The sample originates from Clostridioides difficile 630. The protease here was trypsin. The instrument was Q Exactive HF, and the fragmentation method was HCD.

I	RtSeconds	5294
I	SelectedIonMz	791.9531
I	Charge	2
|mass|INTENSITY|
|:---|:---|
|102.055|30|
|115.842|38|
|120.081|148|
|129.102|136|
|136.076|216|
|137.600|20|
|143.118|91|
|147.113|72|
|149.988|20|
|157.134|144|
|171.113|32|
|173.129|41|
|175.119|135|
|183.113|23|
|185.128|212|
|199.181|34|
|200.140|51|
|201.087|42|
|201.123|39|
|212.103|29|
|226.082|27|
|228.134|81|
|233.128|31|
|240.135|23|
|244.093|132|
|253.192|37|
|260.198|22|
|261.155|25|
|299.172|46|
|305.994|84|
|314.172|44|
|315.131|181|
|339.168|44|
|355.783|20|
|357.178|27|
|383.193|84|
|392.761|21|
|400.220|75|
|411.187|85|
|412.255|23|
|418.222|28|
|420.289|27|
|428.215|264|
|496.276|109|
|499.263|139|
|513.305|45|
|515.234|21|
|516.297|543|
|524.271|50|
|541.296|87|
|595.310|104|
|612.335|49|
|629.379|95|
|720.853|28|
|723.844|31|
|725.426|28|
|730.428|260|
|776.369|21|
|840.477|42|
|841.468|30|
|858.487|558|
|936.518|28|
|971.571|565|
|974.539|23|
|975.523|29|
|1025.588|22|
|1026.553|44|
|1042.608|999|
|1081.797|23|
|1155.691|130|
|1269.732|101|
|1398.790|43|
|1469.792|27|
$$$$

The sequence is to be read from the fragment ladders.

For precursor m/z 791.9531 and charge 2+: neutral mass 1581.892 Da.

y ladder (C-terminus first), start = water + proton (19.018):
y1 175.119: +156.101 = R
y? 516.297: +341.178 = an open gap
y? 629.379: +113.082 = L/I
y? 730.428: +101.049 = T
y? 858.487: +128.059 = Q
y? 971.571: +113.084 = L/I
y? 1042.608: +71.037 = A
y? 1155.691: +113.083 = L/I
y? 1269.732: +114.041 = N
y? 1398.790: +129.058 = E
Step from the final y ion to the whole peptide (MH+): 184.11 = a gap that could be A + L/I

b ladder from the N-terminus, baseline proton = 1.007:
b2 185.128: +184.121 = a gap that could be A + L/I
b3 314.172: +129.044 = E
b4 428.215: +114.043 = N
b5 541.296: +113.081 = L/I
b6 612.335: +71.039 = A
b7 725.426: +113.091 = L/I

Sequence with mass gaps: [184.121 Da]ENLALQTL[341.178 Da]R. L is written for L/I.

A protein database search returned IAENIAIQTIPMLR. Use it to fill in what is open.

184.121 = IA (calculated 184.121)
341.178 = PML (calculated 341.177)
The whole peptide comes to 1581.891 Da, against 1581.892 measured.

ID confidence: 0.99
Annotation: y9 (1042.608) | y8 (971.571) | y7 (858.487) | y4 (516.297) | b4 (428.215) | y6 (730.428) | b2 (185.128) | int AEN (315.131) | a2 (157.134) | y1 (175.119) | int EN (244.093) | y10 (1155.691) | b6-NH3 (595.310) | y11 (1269.732) | y5 (629.379) | b5 (541.296) | b4-NH3 (411.187) | int NI (228.134) | a4 (400.220) | int NI-CO (200.140) | b5-NH3 (524.271) | b6 (612.335) | int NIA (299.172) | a5 (513.305) | b3 (314.172) | int ENI-H2O (339.168) | y12 (1398.790) | int AE (201.087) | y7-H2O (840.477) | immonium E (102.055) | y7-NH3 (841.468) | b7 (725.426) | b9-H2O (936.518) | int EN-H2O (226.082) | int ENI (357.178) | int NIAI (412.255) | y9-NH3 (1025.588)